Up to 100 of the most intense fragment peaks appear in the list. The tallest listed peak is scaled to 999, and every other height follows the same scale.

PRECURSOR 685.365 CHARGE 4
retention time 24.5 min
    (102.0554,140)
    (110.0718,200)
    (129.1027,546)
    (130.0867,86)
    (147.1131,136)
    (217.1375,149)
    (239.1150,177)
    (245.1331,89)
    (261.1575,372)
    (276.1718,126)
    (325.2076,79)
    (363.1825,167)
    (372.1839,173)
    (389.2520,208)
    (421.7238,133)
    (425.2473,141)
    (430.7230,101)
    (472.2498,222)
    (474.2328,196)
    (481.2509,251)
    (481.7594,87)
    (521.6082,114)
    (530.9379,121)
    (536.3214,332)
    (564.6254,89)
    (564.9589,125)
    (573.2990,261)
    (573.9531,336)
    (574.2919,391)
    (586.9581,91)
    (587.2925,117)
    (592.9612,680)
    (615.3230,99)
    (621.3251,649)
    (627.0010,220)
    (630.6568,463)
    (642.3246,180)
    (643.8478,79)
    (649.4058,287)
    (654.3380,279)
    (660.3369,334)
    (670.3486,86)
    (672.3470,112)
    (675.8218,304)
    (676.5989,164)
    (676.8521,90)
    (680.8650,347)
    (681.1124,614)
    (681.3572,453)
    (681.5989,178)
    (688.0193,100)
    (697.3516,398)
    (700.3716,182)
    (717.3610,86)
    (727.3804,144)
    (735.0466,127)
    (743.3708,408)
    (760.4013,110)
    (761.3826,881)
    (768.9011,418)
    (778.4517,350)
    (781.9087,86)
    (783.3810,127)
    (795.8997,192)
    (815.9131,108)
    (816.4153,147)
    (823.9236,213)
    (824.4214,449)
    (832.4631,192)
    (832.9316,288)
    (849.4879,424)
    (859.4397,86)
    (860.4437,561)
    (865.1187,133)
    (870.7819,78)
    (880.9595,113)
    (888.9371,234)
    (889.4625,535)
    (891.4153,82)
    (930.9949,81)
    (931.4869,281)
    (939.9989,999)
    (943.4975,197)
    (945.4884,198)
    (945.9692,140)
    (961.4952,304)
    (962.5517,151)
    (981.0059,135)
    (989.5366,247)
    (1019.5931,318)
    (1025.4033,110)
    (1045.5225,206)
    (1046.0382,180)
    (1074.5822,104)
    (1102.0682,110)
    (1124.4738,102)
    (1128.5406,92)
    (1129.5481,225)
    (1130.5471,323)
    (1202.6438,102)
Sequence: SR[+14.0157]E[+14.0157]TVSTATLQHNHEGLAELFKNK
Assignment confidence: leaning
Alternative assignments: none in contention
Precursor neutral mass: 2737.431 Da
Explained peaks: 102.0554 [imm. E], 110.0718 [imm. H], 129.1027 [y1-18], 130.0867 [y1-17], 147.1131 [y1], 217.1375 [y5^3], 261.1575 [y2], 276.1718 [int(FK)], 325.2076 [y5^2], 389.2520 [y3], 421.7238 [b8-18^2], 425.2473 [y7^2], 430.7230 [b8^2], 472.2498 [b9-18^2], 481.2509 [b9^2], 530.9379 [b14^3], 536.3214 [y4], 573.9531 [b15^3], 574.2919 [b15^3+i], 592.9612 [b16^3], 627.0010 [y16^3], 630.6568 [b17^3], 649.4058 [y5], 654.3380 [b18^3], 670.3486 [b12^2], 680.8650 [precursor-18^4], 681.1124 [precursor-17^4], 681.3572 [precursor-17^4+i], 697.3516 [b19^3], 700.3716 [y12^2], 727.3804 [b13^2], 735.0466 [b20^3], 760.4013 [y13-17^2], 768.9011 [y13^2], 778.4517 [y6], 795.8997 [b14^2], 823.9236 [y14-18^2], 824.4214 [y14-17^2], 832.4631 [y7-17], 832.9316 [y14^2], 849.4879 [y7], 860.4437 [b8], 880.9595 [y15-17^2], 888.9371 [b16^2], 889.4625 [y15^2], 930.9949 [y16-18^2], 931.4869 [y16-17^2], 939.9989 [y16^2], 943.4975 [b9-18], 945.4884 [b17^2], 961.4952 [b9], 962.5517 [y8], 981.0059 [b18^2], 1019.5931 [y9], 1045.5225 [b19^2], 1074.5822 [b10], 1102.0682 [b20^2], 1202.6438 [b11]

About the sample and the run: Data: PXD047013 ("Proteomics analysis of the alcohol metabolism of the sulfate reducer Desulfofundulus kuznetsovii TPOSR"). The sample was taken from Desulfofundulus sp. TPOSR. Recorded for this sample: strain: TPOSR (DSM 110707); genome: GCF_011393055.1; material: cells; treatment: lactate (20 mM) as electron donor; time: mid-exponential phase. Protein cleavage by trypsin. The measurements used Orbitrap Exploris 480 as the mass spectrometer and HCD for fragmentation.